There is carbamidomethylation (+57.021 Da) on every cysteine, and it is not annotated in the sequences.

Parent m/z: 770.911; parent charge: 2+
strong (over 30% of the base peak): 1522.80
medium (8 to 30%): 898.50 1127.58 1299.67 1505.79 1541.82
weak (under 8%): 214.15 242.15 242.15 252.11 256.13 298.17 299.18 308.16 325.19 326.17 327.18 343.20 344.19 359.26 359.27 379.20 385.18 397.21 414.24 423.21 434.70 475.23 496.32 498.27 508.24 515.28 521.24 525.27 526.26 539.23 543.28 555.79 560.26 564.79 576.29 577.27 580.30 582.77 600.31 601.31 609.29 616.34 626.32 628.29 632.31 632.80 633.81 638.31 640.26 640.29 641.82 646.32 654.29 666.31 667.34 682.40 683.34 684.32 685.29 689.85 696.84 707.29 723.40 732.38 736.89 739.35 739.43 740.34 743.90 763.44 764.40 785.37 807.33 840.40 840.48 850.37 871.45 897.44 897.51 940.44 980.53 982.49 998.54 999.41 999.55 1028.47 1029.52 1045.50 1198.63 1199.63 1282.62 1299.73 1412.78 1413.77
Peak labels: 214.15 a2; 242.15 b2; 325.19 b3-H2O; 326.17 b3-NH3; 343.20 b3; 359.27 y3; 397.21 b4-NH3; 414.24 b4; 423.21 WHV internal; 496.32 y4; 515.28 a5; 525.27 b5-H2O; 526.26 b5-NH3; 543.28 b5; 555.79 y10-NH3++; 582.77 b11-H2O++; 626.32 b6-H2O; 632.31 b12-H2O++; 632.80 b12-NH3++; 641.82 y12-NH3++; 682.40 y5; 683.34 b7-H2O; 684.32 b7-NH3; 739.43 y6; 785.37 b8-NH3; 840.48 y7; 897.51 y8; 980.53 y9-H2O; 998.54 y9; 999.55 y9 isotope; 1028.47 b10-NH3; 1045.50 b10; 1127.58 y10; 1198.63 y11; 1282.62 y12-NH3; 1299.67 y12; 1412.78 y13
Suggested sequence: QLTAETGTGWHVIK (secure)
Mods: none
Elemental formula: C69H109N19O21
Share of listed intensity explained: 36%
Protein: Succinate--CoA ligase [ADP-forming] subunit beta (sucC, A5FHX8)
Protein positions: 37-50
Protein's organism: Flavobacterium johnsoniae
Measured neutral mass: 1539.807 Da

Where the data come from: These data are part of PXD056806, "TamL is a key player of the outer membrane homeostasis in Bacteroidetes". Biological source: Flavobacterium johnsoniae. Conditions of this sample: medium: CYE medium. The peptides come from proteins digested with trypsin. Instrument of acquisition: timsTOF Pro.